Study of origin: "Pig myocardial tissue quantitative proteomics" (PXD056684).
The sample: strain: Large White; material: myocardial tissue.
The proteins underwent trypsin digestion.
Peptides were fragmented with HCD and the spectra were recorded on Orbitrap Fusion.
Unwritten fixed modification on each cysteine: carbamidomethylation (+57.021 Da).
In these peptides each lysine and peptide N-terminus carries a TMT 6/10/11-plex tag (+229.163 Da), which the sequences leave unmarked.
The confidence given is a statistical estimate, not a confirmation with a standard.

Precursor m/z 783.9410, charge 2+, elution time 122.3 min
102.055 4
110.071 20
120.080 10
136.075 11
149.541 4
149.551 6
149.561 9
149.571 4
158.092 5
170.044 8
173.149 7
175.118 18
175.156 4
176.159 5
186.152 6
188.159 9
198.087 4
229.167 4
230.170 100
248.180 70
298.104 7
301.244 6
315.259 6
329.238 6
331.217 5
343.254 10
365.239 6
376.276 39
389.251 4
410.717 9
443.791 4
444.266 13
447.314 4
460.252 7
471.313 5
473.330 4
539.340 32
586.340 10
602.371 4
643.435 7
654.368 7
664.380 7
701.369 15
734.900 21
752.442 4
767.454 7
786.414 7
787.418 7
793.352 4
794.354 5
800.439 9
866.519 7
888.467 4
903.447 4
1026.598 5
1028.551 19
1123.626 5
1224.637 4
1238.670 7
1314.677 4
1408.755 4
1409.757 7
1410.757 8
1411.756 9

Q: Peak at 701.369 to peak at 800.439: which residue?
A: A difference of 99.070 is observed; it matches valine (V), residue mass 99.068.

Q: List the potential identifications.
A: LGADDVIDYK
ID confidence: firm, 99%
Next best: -

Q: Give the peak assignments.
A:
376.276	y(1)
539.340	y(2)
654.368	y(3)
767.454	y(4)
866.519	y(5)
1224.637	y(9)
343.254	b(1)
471.313	b(3)
586.340	b(4)
701.369	b(5)
800.439	b(6)
1028.551	b(8)
315.259	a(1)
136.075	imm(Y)
230.170	whole tag

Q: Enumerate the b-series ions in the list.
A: b1, b3, b4, b5, b6 and b8.

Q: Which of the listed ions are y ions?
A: y1, y2, y3, y4, y5 and y9.

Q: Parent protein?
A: NAD(P)H oxidoreductase RTN4IP1, mitochondrial (RTN4IP1, A0A5G2QQI5), residues 247 to 256; the same sequence is also encoded elsewhere (other genes: 7).